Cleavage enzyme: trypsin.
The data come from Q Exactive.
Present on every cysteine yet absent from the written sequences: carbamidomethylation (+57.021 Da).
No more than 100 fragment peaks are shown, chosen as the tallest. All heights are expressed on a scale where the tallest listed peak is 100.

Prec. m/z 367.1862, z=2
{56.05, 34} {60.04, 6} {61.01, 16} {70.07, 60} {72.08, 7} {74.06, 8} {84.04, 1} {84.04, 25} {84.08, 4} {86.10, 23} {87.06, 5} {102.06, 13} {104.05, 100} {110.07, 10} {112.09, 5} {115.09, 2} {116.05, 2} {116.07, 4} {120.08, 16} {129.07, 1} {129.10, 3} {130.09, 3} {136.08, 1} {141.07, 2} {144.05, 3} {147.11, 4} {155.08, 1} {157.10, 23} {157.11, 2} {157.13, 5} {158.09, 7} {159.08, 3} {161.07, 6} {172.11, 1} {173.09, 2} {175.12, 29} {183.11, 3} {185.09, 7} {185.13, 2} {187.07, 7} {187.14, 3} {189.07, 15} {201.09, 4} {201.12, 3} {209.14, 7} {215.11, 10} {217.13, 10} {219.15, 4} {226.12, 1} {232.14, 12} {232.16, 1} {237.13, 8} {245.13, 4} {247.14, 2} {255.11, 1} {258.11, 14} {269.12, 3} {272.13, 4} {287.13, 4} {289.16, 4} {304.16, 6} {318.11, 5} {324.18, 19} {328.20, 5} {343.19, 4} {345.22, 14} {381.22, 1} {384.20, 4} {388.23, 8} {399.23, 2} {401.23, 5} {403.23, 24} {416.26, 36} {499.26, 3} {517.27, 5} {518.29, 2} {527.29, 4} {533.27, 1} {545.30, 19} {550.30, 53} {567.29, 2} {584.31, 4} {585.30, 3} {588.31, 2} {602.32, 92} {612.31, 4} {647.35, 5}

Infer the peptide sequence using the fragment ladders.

Neutral mass 732.358 Da (precursor m/z 367.1862, 2+).

The y ladder begins at 19.018 (water plus a proton) and is read from the C-terminus:
y1 175.12: +156.10 = R
y2 232.14: +57.02 = G
y3 345.22: +113.08 = L/I
y4 416.26: +71.04 = A
y5 545.30: +129.04 = a gap consistent with E
y6 602.32: +57.02 = G
The last y ion falls 131.05 short of MH+, which corresponds to M

The b series goes from the N-terminus, and its starting value is a proton (1.007):
b2 189.07: +188.06 = a gap that fits G + M, or S + T (order open)
b3 318.11: +129.04 = a gap consistent with E

These steps get as far as MG[gap 129.04]ALGR, leaving the gaps open. Read L as L or I.

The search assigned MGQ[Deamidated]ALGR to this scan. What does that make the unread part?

Q[Deamidated] accounts for the 129.04 gap (calc. 129.043).
The whole peptide comes to 732.359 Da, against 732.358 measured.

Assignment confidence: high
Peaks accounted for:
* 175.12 = y1
* 232.14 = y2
* 345.22 = y3
* 416.26 = y4
* 545.30 = y5
* 602.32 = y6
* 189.07 = b2
* 318.11 = b3
* 157.11 = y1-H2O
* 158.09 = y1-NH3
* 215.11 = y2-NH3
* 328.20 = y3-NH3
* 399.23 = y4-NH3
* 585.30 = y6-NH3
* 161.07 = a2
* 157.13 = internal AL-CO
* 159.08 = internal GQ[Deamidated]-CO
* 173.09 = internal Q[Deamidated]A-CO
* 185.13 = internal AL
* 187.07 = internal GQ[Deamidated]
* 201.09 = internal Q[Deamidated]A
* 258.11 = internal GQ[Deamidated]A
* 86.10 = L/I immonium
* 104.05 = M immonium
* 112.09 = R-NH3 immonium